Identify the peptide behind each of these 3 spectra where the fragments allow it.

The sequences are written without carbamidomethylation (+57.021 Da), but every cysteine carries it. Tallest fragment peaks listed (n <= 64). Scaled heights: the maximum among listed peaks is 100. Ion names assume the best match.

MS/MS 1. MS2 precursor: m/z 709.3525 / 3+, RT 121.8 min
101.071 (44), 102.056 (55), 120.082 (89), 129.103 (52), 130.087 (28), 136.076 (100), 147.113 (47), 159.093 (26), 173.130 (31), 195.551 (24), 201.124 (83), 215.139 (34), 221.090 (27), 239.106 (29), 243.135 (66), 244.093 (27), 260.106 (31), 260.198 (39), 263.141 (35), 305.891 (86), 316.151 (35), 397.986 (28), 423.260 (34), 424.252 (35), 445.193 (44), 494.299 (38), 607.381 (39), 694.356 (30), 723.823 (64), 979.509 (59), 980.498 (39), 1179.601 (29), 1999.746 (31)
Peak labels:
147.113 y1 +K
260.198 y2 +L
423.260 y3 +Y
494.299 y4 +A
607.381 y5 +L
979.509 y8 +NEE
316.151 b3 +SDL
445.193 b4 +E
129.103 y1-H2O
130.087 y1-NH3
101.071 imm Q
102.056 imm E
136.076 imm Y
Peptide call: SDLEMQIESLNEELAYLK selected as M+1
Certainty: 90%
Chemical formula: C92H149N21O34S
Share of listed intensity explained: 42%
Protein's organism: Mus musculus
Neutral mass: 2125.036 Da (M+1 peak)
Order not shown by the fragments: S1-L3, M5-L10, N11-E13

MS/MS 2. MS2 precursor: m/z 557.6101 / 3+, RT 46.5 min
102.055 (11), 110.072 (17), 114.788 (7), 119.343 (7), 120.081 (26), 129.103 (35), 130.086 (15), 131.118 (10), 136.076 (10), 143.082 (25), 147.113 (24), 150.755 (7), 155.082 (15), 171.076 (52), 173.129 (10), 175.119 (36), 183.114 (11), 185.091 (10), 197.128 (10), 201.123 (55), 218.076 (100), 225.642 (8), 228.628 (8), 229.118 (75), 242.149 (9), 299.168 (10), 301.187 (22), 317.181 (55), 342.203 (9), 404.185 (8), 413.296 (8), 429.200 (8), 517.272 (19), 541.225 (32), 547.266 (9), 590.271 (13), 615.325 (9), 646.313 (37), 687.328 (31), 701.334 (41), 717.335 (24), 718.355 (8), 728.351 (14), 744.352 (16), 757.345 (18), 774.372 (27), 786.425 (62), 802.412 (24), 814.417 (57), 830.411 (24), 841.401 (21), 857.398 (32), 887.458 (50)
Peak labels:
147.113 y1 +K
317.181 y3 +P[Oxidation]G
590.271 y6 +SGE
687.328 y7 +P
744.352 y8 +G
857.398 y9 +P[Oxidation]
429.200 y9++
547.266 b5
701.334 b7 +PG
814.417 b8 +L
129.103 y1-H2O
130.086 y1-NH3
299.168 y3-H2O
786.425 a8
541.225 internal-P[Oxidation]GPSGE
102.055 imm E
120.081 imm F
Peptide call: GERGFPGLP[Oxidation]GPSGEP[Oxidation]GK
Certainty: 75%
Neutral mass: 1669.808 Da

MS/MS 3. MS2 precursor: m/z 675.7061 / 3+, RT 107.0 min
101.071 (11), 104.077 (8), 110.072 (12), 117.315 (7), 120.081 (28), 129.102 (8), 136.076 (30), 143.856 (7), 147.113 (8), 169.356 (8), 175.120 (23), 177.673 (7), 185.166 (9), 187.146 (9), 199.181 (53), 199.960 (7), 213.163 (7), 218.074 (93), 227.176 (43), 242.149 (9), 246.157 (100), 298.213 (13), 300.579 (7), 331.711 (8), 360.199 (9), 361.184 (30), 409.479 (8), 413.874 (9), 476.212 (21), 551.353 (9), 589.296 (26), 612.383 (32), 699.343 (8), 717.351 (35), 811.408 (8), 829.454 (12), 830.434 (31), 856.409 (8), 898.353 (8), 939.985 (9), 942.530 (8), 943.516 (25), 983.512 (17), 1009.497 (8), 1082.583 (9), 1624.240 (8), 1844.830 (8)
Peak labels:
175.120 y1 +R
246.157 y2 +A
361.184 y3 +N[Deamidated]
476.212 y4 +D
589.296 y5 +I
717.351 y6 +Q
830.434 y7 +L
943.516 y8 +L
227.176 b2 +IL
298.213 b3 +A
983.512 b10
1082.583 b11 +V
699.343 y6-H2O
551.353 b6-H2O
199.181 a2
242.149 internal-LQ
101.071 imm Q
Peptide call: ILAATVDNANVLLQIDN[Deamidated]AR
Certainty: 99%
Chemical formula: C87H149N25O30
Share of listed intensity explained: 54%
Protein's organism: Mus musculus
Neutral mass: 2024.096 Da
Order not shown by the fragments: A4-N10

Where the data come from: Source species: Mus musculus. The study compares four protocols for enriching extracellular matrix proteins from mouse back skin (compartmental enrichment, chemical decellularization, enzymatic decellularization with phospholipase A2, and detergent solubility profiling) against total skin lysates. Each protocol yields several sequential extraction-buffer fractions plus an insoluble pellet, all analysed by proteomics. Three mice were processed in parallel with all protocols. The digesting enzyme was trypsin. Tandem mass spectra were obtained on Q Exactive HF.